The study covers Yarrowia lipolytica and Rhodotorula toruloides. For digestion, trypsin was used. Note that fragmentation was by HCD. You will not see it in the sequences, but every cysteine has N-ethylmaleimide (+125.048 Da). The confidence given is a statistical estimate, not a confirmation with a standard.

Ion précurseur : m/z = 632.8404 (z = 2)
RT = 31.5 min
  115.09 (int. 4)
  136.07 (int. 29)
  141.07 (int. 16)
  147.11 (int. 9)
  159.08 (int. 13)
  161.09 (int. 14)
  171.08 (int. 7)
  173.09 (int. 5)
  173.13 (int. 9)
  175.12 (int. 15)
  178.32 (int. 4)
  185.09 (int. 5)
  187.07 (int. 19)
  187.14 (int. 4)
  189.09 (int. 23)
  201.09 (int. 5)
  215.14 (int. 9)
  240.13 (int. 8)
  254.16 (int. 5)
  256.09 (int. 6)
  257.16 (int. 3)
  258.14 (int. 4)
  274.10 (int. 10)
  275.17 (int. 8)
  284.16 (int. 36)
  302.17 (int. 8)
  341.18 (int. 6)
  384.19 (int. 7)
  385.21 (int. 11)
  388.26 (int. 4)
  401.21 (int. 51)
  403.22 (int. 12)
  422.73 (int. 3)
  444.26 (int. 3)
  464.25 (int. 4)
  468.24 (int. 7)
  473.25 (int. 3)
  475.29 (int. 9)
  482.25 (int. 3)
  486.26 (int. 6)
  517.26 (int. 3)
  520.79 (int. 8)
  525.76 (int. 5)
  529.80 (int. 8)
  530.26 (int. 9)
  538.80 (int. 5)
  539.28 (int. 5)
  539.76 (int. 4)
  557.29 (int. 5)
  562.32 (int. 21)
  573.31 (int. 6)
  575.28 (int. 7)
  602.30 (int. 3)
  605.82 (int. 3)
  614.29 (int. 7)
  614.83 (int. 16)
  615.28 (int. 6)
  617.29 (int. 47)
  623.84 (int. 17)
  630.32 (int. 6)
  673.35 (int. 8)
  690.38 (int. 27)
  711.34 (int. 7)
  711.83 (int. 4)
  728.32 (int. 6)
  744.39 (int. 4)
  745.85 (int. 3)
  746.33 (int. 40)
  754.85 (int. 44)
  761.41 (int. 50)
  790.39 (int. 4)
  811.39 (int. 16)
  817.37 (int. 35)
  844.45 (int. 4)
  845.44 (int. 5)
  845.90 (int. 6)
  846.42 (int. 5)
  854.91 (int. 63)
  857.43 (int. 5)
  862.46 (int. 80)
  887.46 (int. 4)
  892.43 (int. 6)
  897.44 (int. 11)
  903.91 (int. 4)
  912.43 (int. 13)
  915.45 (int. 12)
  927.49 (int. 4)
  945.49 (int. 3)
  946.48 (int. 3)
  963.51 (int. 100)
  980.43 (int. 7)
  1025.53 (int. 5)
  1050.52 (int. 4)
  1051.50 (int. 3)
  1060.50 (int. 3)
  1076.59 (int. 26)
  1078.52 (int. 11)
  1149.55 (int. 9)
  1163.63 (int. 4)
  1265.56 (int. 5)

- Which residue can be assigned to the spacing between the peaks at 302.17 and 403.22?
  The gap comes to 101.05. The residue that fits is threonine (T), residue mass 101.05.

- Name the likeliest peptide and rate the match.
  TSLTTAQSSLQK
ID confidence: 0.99

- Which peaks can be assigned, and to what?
  y1 = 147.11 | a2 = 161.09 | b2-18 = 171.08 | int TA = 173.09 | int LT-28 = 187.14 | b2 = 189.09 | int LT = 215.14 | y2-18 = 257.16 | y2-17 = 258.14 | y2 = 275.17 | b3-18 = 284.16 | b3 = 302.17 | b4-18 = 385.21 | y3 = 388.26 | b4 = 403.22 | y8-18^2 = 422.73 | y9-18^2 = 473.25 | y4 = 475.29 | y9^2 = 482.25 | b5-18 = 486.26 | y10-18^2 = 529.80 | y10^2 = 538.80 | b6-18 = 557.29 | y5 = 562.32 | y11-18^2 = 573.31 | precursor-18^2 = 623.84 | y6-17 = 673.35 | y6 = 690.38 | y7-17 = 744.39 | y7 = 761.41 | b8 = 790.39 | y8-18 = 844.45 | y8-17 = 845.44 | y8 = 862.46 | y9-18 = 945.49 | y9-17 = 946.48 | y9 = 963.51 | y10 = 1076.59 | y11 = 1163.63
Probably mixed in: ADSLSRPSTYAESEPRE (3+), giving b2 = 187.07 | b3 = 274.10 | y3 = 401.21 | y4 = 530.26 | y5 = 617.29 | b6 = 630.32 | y6 = 746.33 | y7 = 817.37 | b9 = 915.45 | y8 = 980.43 | b10 = 1078.52 | b11 = 1149.55 | y11 = 1265.56